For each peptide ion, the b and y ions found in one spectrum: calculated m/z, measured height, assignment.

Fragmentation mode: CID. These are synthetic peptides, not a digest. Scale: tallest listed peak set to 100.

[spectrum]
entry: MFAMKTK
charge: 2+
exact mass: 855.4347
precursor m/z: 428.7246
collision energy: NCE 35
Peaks
- 578.333|100 (y5)
- 725.401|33 (y6)
- 279.116|26 (b2)
- 507.296|15 (y4)
- 350.153|11 (b3)
- 363.204|10 (y6(2+))
- 376.255|4 (y3)
- 248.160|3 (y2)
- 710.336|3 (b6)
- 481.194|1 (b4)
- 609.289|1 (b5)
- 289.670|1 (y5(2+))
- 147.113|1 (y1)
- 305.148|1 (b5(2+))
- 355.672|1 (b6(2+))
- 254.152|1 (y4(2+))

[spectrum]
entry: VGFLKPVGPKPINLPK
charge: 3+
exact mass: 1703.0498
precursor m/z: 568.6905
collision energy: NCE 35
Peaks
- 644.411|100 (y12(2+))
- 700.953|99 (y13(2+))
- 681.429|94 (y6)
- 730.953|67 (b14(2+))
- 802.998|60 (y15(2+))
- 417.250|33 (b4)
- 512.321|32 (b10(2+))
- 580.364|31 (y11(2+))
- 244.166|29 (y2)
- 674.411|26 (b13(2+))
- 774.487|26 (y14(2+))
- 304.166|22 (b3)
- 798.487|16 (b8)
- 741.466|15 (b7)
- 482.303|12 (y9(2+))
- 545.345|8 (b5)
- 1023.635|6 (b10)
- 341.218|6 (y6(2+))
- 1159.720|6 (y11)
- 453.792|5 (y8(2+))
- 357.250|5 (y3)
- 642.397|4 (b6)
- 963.599|4 (y9)
- 471.293|3 (y4)
- 531.837|3 (y10(2+))
- 906.577|3 (y8)
- 779.479|3 (b15(2+))
- 399.747|2 (b8(2+))
- 809.524|2 (y7)
- 617.390|2 (b12(2+))
- 273.176|2 (b5(2+))
- 371.237|1 (b7(2+))
- 895.540|1 (b9)
- 448.274|1 (b9(2+))
- 1062.667|1 (y10)
- 1233.772|1 (b12)
- 1120.688|1 (b11)
- 321.702|1 (b6(2+))
- 405.266|1 (y7(2+))
- 236.150|1 (y4(2+))
- 1400.899|1 (y13)

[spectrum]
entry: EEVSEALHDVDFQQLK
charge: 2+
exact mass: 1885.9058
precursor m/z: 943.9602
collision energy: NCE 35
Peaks
- 1129.564|100 (y9)
- 663.382|78 (y5)
- 992.505|64 (y8)
- 1224.538|61 (b11)
- 877.478|37 (y7)
- 1242.648|35 (y10)
- 814.918|33 (y14(2+))
- 778.409|31 (y6)
- 765.383|29 (y13(2+))
- 895.416|27 (b8)
- 1313.685|23 (y11)
- 1109.511|23 (b10)
- 1010.443|20 (b9)
- 1371.606|14 (b12)
- 870.907|13 (b15(2+))
- 1627.724|12 (b14)
- 1499.665|11 (b13)
- 758.357|9 (b7)
- 1628.828|8 (y14)
- 645.273|7 (b6)
- 657.346|7 (y11(2+))
- 721.867|6 (y12(2+))
- 516.314|6 (y4)
- 1740.807|6 (b15)
- 388.255|6 (y3)
- 1529.759|5 (y13)
- 565.285|5 (y9(2+))
- 1442.727|4 (y12)
- 750.336|4 (b13(2+))
- 621.828|3 (y10(2+))
- 358.161|3 (b3)
- 574.235|2 (b5)
- 686.307|2 (b12(2+))
- 612.773|1 (b11(2+))
- 445.193|1 (b4)
- 448.211|1 (b8(2+))
- 496.756|1 (y8(2+))
- 505.725|1 (b9(2+))
- 555.259|1 (b10(2+))

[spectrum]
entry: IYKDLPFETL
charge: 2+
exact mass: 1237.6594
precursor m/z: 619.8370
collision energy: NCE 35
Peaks
- 606.313|100 (y5)
- 633.361|72 (b5)
- 554.290|48 (b9(2+))
- 1006.524|32 (b8)
- 962.519|23 (y8)
- 233.150|16 (y2)
- 877.482|9 (b7)
- 563.295|9 (y9(2+))
- 277.155|8 (b2)
- 520.277|8 (b4)
- 730.413|7 (b6)
- 503.766|6 (b8(2+))
- 719.397|6 (y6)
- 834.424|5 (y7)
- 405.250|4 (b3)
- 509.261|4 (y4)
- 1107.572|4 (b9)
- 1125.583|4 (y9)
- 362.192|2 (y3)
- 481.763|2 (y8(2+))
- 439.245|2 (b7(2+))
- 317.184|1 (b5(2+))

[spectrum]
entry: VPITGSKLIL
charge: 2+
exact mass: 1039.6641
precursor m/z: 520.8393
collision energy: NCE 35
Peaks
- 471.305|100 (y9(2+))
- 455.292|43 (b9(2+))
- 731.466|40 (y7)
- 844.550|25 (y8)
- 630.419|23 (y6)
- 909.577|19 (b9)
- 796.493|17 (b8)
- 411.260|10 (b4)
- 197.128|10 (b2)
- 310.213|10 (b3)
- 683.409|6 (b7)
- 398.750|5 (b8(2+))
- 245.186|5 (y2)
- 422.779|5 (y8(2+))
- 941.603|4 (y9)
- 573.397|3 (y5)
- 468.282|2 (b5)
- 555.314|2 (b6)
- 486.365|2 (y4)
- 366.237|1 (y7(2+))
- 358.270|1 (y3)
- 342.208|1 (b7(2+))

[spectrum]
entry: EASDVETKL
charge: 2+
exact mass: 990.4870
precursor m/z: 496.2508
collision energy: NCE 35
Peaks
- 430.703|100 (b8(2+))
- 791.415|82 (y7)
- 490.287|65 (y4)
- 860.400|52 (b8)
- 201.087|37 (b2)
- 361.245|37 (y3)
- 732.305|34 (b7)
- 260.197|29 (y2)
- 431.729|25 (y8(2+))
- 704.383|24 (y6)
- 396.211|20 (y7(2+))
- 589.356|18 (y5)
- 631.257|11 (b6)
- 403.146|10 (b4)
- 502.214|10 (b5)
- 862.452|9 (y8)
- 288.119|8 (b3)
- 352.695|6 (y6(2+))
- 295.181|3 (y5(2+))

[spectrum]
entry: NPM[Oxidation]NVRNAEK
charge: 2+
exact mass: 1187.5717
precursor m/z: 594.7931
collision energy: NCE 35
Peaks
- 537.772|100 (y9(2+))
- 572.250|89 (b5)
- 1042.474|61 (b9)
- 521.740|52 (b9(2+))
- 489.245|50 (y8(2+))
- 457.219|39 (b8(2+))
- 617.337|35 (y5)
- 913.431|33 (b8)
- 830.448|32 (y7)
- 728.351|20 (b6)
- 347.193|18 (y3)
- 473.181|16 (b4)
- 461.235|13 (y4)
- 716.405|13 (y6)
- 276.155|10 (y2)
- 977.483|10 (y8)
- 359.138|8 (b3)
- 421.701|8 (b7(2+))
- 415.728|5 (y7(2+))
- 358.706|5 (y6(2+))
- 842.394|5 (b7)
- 212.103|4 (b2)
- 1074.536|2 (y9)
- 309.172|2 (y5(2+))

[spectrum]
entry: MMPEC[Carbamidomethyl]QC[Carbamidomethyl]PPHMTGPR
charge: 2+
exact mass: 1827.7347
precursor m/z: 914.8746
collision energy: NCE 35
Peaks
- 783.834|100 (y13(2+))
- 892.446|35 (y8)
- 1052.476|7 (y9)
- 670.786|6 (y11(2+))
- 561.281|5 (y5)
- 1340.566|4 (y11)
- 795.393|4 (y7)
- 849.354|4 (y14(2+))
- 937.303|4 (b7)
- 1268.468|4 (b10)
- 430.241|3 (y4)
- 1180.535|3 (y10)
- 1566.661|2 (y13)
- 1500.556|2 (b12)
- 698.340|2 (y6)
- 777.273|2 (b6)
- 1399.508|2 (b11)
- 526.742|2 (y9(2+))
- 329.193|1 (y3)
- 1469.608|1 (y12)
- 750.782|1 (b12(2+))
- 735.308|1 (y12(2+))
- 649.214|1 (b5)
- 1034.356|1 (b8)
- 1557.578|1 (b13)
- 700.258|1 (b11(2+))
- 446.727|1 (y8(2+))
- 1654.630|1 (b14)
- 398.200|1 (y7(2+))
- 1131.409|1 (b9)
- 489.184|1 (b4)
- 263.088|1 (b2)
- 360.141|1 (b3)
- 1697.702|1 (y14)
- 779.292|1 (b13(2+))
- 272.172|1 (y2)

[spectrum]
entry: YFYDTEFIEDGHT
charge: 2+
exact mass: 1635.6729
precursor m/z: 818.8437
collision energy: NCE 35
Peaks
- 1326.548|100 (y11)
- 1163.485|51 (y10)
- 671.299|49 (y6)
- 558.215|45 (y5)
- 1048.458|41 (y9)
- 947.411|39 (y8)
- 1079.472|31 (b8)
- 311.139|30 (b2)
- 429.173|24 (y4)
- 663.778|23 (y11(2+))
- 966.388|21 (b7)
- 589.229|21 (b4)
- 759.315|18 (b12(2+))
- 1208.515|16 (b9)
- 690.277|15 (b5)
- 474.202|9 (b3)
- 474.209|9 (y8(2+))
- 737.312|8 (y12(2+))
- 1323.542|7 (b10)
- 314.146|5 (y3)
- 1473.617|2 (y12)
- 257.124|2 (y2)
- 1380.563|1 (b11)
- 524.733|1 (y9(2+))
- 336.153|1 (y6(2+))
- 582.246|1 (y10(2+))
- 1517.622|1 (b12)

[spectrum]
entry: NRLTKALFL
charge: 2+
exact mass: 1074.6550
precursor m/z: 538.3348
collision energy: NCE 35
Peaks
- 797.499|100 (b7)
- 472.787|85 (b8(2+))
- 485.283|63 (b4)
- 279.170|58 (y2)
- 613.378|39 (b5)
- 684.415|34 (b6)
- 399.253|27 (b7(2+))
- 463.292|17 (y4)
- 384.235|16 (b3)
- 271.151|15 (b2)
- 481.313|12 (y8(2+))
- 342.711|7 (b6(2+))
- 805.518|6 (y7)
- 392.254|6 (y3)
- 944.568|5 (b8)
- 591.386|5 (y5)
- 961.619|4 (y8)
- 692.434|3 (y6)
- 243.145|3 (b4(2+))
- 296.197|2 (y5(2+))
- 307.193|1 (b5(2+))
- 403.263|1 (y7(2+))

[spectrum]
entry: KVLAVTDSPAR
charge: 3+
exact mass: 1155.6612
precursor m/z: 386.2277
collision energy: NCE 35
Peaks
- 511.360|100 (b5)
- 306.708|59 (b6(2+))
- 323.661|50 (y6(2+))
- 407.737|46 (b8(2+))
- 412.292|37 (b4)
- 343.209|37 (y3)
- 545.268|36 (y5)
- 430.241|31 (y4)
- 364.221|27 (b7(2+))
- 273.138|18 (y5(2+))
- 612.408|18 (b6)
- 256.184|15 (b5(2+))
- 215.624|10 (y4(2+))
- 341.255|9 (b3)
- 646.315|8 (y6)
- 172.108|7 (y3(2+))
- 727.435|6 (b7)
- 246.156|5 (y2)
- 408.714|4 (y8(2+))
- 456.263|3 (b9(2+))
- 373.196|3 (y7(2+))
- 175.119|3 (y1)
- 206.650|3 (b4(2+))
- 814.467|2 (b8)
- 228.171|2 (b2)
- 465.256|2 (y9(2+))
- 171.131|1 (b3(2+))
- 514.790|1 (y10(2+))
- 491.782|1 (b10(2+))
- 816.421|1 (y8)
- 745.384|1 (y7)
- 114.589|1 (b2(2+))

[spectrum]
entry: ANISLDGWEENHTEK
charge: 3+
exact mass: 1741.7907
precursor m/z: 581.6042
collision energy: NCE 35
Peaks
- 722.821|100 (y12(2+))
- 779.363|69 (y13(2+))
- 679.305|45 (y11(2+))
- 622.763|14 (y10(2+))
- 186.087|7 (b2)
- 299.171|5 (b3)
- 565.249|4 (y9(2+))
- 836.384|4 (y14(2+))
- 386.203|2 (b4)
- 499.287|1 (b5)
- 614.314|1 (b6)
- 536.738|1 (y8(2+))
- 514.262|1 (y4)
- 886.390|1 (y7)
- 757.348|1 (y6)
- 379.177|1 (y6(2+))
- 377.203|1 (y3)
- 314.656|1 (y5(2+))
- 1129.491|1 (y9)
- 628.305|1 (y5)
- 276.155|1 (y2)
- 734.329|1 (b13(2+))
- 857.415|1 (b8)
- 189.105|1 (y3(2+))
- 986.458|1 (b9)
- 1072.469|1 (y8)